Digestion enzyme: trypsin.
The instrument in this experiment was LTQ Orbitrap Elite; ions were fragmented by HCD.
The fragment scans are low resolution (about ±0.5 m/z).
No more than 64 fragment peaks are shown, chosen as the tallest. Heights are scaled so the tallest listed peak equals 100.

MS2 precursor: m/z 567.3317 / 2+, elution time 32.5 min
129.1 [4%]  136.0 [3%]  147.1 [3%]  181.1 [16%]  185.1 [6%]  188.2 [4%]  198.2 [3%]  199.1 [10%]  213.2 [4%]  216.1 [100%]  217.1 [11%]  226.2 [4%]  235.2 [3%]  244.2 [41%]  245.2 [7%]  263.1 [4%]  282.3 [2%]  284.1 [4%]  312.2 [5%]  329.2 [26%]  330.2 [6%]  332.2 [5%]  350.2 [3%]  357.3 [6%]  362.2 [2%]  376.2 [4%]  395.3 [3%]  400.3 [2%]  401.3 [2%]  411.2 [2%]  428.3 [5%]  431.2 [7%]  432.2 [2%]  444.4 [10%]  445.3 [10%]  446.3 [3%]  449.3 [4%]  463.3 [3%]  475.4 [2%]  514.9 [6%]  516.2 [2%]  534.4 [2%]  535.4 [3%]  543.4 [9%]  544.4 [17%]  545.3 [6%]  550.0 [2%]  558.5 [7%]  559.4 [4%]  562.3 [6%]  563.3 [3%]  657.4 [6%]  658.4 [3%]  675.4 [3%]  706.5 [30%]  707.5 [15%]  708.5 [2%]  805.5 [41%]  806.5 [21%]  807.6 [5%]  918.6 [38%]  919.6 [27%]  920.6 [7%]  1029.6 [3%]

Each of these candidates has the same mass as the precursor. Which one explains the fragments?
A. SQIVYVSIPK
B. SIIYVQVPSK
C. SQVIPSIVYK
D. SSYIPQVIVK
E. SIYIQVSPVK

SQIVYVSIPK, labeled A. Matched fragment ions of the b and y series: 11 for A, 5 for B, 5 for C, 1 for D and 3 for E.

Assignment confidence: 0.99
Ion assignments: y1-H2O 129.1, Y immonium 136.0, y1 147.1, a2 188.2, b2-H2O 198.2, b2-NH3 199.1, b2 216.1, y2-H2O 226.2, y2 244.2, b3-NH3 312.2, b3 329.2, y3 357.3, a4 400.3, b4-NH3 411.2, b4 428.3, y4 444.4, y5 543.4, y6 706.5, y6 isotope 707.5, y7 805.5, y7 isotope 806.5, y8 918.6, y8 isotope 919.6, y9-NH3 1029.6